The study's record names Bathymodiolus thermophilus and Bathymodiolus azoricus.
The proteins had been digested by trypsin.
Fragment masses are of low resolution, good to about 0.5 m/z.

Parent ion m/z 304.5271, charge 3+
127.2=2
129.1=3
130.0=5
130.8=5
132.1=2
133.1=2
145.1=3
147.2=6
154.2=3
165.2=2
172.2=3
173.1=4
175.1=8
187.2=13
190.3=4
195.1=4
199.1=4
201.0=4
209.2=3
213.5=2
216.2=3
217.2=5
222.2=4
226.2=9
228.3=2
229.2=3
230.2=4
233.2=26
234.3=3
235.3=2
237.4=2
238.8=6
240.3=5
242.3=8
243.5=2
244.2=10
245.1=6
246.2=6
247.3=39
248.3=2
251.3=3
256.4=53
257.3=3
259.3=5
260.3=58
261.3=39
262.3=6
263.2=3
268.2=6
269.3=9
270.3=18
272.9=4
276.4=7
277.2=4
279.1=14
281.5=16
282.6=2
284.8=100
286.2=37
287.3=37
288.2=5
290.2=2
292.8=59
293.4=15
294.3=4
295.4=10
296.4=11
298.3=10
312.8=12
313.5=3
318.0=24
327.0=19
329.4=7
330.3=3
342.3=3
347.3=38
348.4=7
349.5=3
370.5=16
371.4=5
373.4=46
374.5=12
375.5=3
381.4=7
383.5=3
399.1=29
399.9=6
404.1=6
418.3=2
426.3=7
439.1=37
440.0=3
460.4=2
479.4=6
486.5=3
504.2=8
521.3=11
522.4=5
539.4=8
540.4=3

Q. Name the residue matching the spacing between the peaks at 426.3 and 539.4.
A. Peak-to-peak difference 113.1; matches leucine or isoleucine (L/I), residue mass 113.1.

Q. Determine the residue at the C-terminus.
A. Lysine [K].

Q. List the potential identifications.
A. DGRPLLLK, 99%

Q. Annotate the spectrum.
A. 173.1 is b2, 187.2 is y3²⁺, 247.3 is y6³⁺, 260.3 is y2, 270.3 is b5²⁺, 327.0 is b6²⁺, 370.5 is y6²⁺, 373.4 is y3, 374.5 is y3+i, 399.1 is y7²⁺, 426.3 is b4, 486.5 is y4, 521.3 is b5-H2O, 522.4 is b5-H2O+i, 539.4 is b5, 540.4 is b5+i

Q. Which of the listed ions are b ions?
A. b2, b4, b5 and b6.

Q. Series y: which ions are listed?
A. y2, y3, y4, y6 and y7.